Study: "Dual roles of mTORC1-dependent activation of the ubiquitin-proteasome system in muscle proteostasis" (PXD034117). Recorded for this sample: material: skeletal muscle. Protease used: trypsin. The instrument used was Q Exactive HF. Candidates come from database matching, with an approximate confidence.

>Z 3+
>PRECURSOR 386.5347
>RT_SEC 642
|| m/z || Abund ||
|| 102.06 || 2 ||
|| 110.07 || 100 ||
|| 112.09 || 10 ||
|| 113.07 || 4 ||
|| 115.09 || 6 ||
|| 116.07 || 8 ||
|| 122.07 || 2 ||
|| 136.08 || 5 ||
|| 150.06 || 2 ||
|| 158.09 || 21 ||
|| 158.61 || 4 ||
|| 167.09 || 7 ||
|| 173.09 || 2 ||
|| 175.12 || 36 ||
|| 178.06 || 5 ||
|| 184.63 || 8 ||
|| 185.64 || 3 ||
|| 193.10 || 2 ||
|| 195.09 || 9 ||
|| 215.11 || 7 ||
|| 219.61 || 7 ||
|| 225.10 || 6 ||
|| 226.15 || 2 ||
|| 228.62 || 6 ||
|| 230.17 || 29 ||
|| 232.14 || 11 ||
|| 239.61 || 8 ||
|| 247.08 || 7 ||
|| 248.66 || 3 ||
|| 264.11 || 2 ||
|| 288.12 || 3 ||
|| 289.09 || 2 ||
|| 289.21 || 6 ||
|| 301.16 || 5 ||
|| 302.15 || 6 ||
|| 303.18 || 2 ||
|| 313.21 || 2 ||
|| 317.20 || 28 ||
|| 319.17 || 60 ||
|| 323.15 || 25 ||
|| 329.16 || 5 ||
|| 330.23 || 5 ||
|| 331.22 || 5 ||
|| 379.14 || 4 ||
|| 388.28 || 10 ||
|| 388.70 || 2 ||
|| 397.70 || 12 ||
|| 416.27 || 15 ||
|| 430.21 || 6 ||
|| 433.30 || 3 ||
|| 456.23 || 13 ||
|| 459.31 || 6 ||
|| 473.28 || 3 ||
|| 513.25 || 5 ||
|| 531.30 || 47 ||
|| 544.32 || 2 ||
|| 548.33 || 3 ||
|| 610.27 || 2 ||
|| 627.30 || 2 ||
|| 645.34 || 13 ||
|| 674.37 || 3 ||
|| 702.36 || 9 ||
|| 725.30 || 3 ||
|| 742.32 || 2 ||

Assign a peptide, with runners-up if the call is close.
(+229.16)-SVDNGHSGR
Confidence: near certain, 99%

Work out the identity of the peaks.
immonium H at 110.07, immonium R-NH3 at 112.09, y1-NH3 at 158.09, int(GH-CO) at 167.09, y1 at 175.12, int(GH) at 195.09, y2-NH3 at 215.11, y4-H2O++ at 219.61, int(HS) at 225.10, y4++ at 228.62, tag ion at 230.17, y2 at 232.14, a1 at 289.21, y3-H2O at 301.16, y3-NH3 at 302.15, b1 at 317.20, y3 at 319.17, a2 at 388.28, b2 at 416.27, y4 at 456.23, y5 at 513.25, b3 at 531.30, y6-NH3 at 610.27, y6 at 627.30, b4 at 645.34, a5 at 674.37, b5 at 702.36, y7-NH3 at 725.30, y7 at 742.32

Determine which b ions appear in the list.
b1, b2, b3, b4 and b5.

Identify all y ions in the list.
y1, y2, y3, y4, y5, y6 and y7.

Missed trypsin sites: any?
No.